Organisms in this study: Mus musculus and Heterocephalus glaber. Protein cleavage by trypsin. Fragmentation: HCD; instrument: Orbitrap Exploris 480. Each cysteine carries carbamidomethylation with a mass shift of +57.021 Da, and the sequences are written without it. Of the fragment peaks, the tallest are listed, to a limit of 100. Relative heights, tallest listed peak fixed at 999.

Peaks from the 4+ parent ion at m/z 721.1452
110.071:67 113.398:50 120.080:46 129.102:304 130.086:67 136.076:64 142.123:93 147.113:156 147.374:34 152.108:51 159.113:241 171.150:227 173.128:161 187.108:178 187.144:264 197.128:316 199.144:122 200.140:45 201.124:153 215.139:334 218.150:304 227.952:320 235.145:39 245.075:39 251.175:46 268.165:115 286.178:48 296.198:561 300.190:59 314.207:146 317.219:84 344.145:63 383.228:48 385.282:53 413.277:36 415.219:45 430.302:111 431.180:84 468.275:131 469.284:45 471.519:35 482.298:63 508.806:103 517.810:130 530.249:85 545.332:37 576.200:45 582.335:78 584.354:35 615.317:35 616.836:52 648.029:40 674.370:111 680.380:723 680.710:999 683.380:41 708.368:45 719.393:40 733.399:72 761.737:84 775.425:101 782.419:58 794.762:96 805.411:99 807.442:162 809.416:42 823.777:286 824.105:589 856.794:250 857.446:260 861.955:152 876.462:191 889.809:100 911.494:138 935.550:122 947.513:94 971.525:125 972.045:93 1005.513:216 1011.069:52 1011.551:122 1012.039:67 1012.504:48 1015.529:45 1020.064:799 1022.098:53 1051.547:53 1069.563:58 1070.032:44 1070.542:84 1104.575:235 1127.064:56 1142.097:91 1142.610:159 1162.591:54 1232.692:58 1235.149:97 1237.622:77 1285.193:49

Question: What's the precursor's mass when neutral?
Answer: Computed: 2880.552 Da. Method: (m/z − 1.00728) × 4.

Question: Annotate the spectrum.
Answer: 129.102 is y1-H2O; 130.086 is y1-NH3; 147.113 is y1; 159.113 is y3++; 171.150 is int. VV-CO; 187.108 is int. VS; 187.144 is a2; 197.128 is b2-H2O; 199.144 is int. VV; 200.140 is y2-H2O; 201.124 is y2-NH3; 215.139 is b2; 218.150 is y2; 268.165 is int. VVS-H2O; 286.178 is int. VVS; 296.198 is b3-H2O; 300.190 is y3-NH3; 314.207 is b3; 317.219 is y3; 344.145 is int. VED; 385.282 is a4; 413.277 is b4; 415.219 is int. VSVE; 430.302 is y4; 431.180 is int. SVED; 482.298 is b5-H2O; 545.332 is y5; 616.836 is y11++; 648.029 is y18+++; 674.370 is y6; 680.380 is y19+++; 680.710 is y19+++ isotope; 761.737 is y21+++; 775.425 is y7; 794.762 is y22+++; 823.777 is y23+++; 824.105 is y23+++ isotope; 856.794 is y24+++; 876.462 is y8; 889.809 is y25+++; 971.525 is y18++; 1005.513 is y9; 1011.069 is y19-H2O++; 1011.551 is y19-NH3++; 1020.064 is y19++; 1104.575 is y10; 1142.097 is y21++; 1232.692 is y11; 1235.149 is y23++

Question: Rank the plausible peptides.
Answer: LTVVSVEDPPQRTAGVKVETTEDLVAK, 99%

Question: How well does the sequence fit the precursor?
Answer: Referenced to the computed m/z of 721.1434, the error is +2.5 ppm.

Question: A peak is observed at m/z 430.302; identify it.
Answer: m/z 430.302: y4, the last 4 residues (LVAK), charge 1+.